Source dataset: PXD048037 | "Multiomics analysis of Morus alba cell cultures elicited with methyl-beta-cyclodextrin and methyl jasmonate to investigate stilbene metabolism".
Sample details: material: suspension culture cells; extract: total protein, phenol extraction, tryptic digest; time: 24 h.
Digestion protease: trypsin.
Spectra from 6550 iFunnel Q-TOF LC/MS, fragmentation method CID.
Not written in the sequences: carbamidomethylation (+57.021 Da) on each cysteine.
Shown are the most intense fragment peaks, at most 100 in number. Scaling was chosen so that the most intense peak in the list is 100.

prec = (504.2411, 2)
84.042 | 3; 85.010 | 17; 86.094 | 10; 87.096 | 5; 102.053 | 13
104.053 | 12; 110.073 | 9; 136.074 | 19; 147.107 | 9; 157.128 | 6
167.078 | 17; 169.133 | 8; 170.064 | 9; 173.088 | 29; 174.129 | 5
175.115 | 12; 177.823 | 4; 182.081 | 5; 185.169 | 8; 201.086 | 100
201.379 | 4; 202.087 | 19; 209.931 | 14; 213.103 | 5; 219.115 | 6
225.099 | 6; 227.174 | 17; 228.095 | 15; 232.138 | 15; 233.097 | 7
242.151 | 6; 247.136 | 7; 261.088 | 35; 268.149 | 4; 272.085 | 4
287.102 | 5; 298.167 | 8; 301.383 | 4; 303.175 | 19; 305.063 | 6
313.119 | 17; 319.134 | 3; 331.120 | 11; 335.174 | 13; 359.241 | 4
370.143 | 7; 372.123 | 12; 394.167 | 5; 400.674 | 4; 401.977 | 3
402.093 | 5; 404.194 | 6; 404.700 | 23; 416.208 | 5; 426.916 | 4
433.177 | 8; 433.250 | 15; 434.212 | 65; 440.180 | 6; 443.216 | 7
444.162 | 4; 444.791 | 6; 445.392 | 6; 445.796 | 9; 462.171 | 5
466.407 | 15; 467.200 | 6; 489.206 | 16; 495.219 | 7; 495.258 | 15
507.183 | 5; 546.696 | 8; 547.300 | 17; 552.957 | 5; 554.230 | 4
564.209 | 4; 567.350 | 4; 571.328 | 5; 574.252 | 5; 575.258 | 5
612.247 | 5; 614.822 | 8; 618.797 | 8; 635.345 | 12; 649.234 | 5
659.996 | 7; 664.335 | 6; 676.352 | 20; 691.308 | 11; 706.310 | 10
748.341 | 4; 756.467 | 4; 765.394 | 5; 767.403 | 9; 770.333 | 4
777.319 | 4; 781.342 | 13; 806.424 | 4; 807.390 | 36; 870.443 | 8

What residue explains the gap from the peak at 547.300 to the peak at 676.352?
The residue matching the gap of 129.052 is glutamate (E), residue mass 129.043.

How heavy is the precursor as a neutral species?
Mass (neutral) 1006.468 Da, computed as (m/z − 1.00728) × 2.

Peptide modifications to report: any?
No, none to report.

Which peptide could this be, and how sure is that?
AEMELMAGR
Confidence: 90%

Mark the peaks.
mz,ion
86.09,Imm-L/I
104.05,Imm-M
201.09,b2+
232.14,y2+
303.18,y3+
404.19,y7++
416.21,y4-H2O+
434.21,y4+
547.30,y5+
574.25,b5+
676.35,y6+
807.39,y7+

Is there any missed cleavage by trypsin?
None.

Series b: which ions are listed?
b2 and b5.

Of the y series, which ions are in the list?
y2, y3, y4, y5, y6 and y7.

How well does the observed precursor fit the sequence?
Compared with the calculated m/z (504.2361), the error amounts to +10.0 ppm.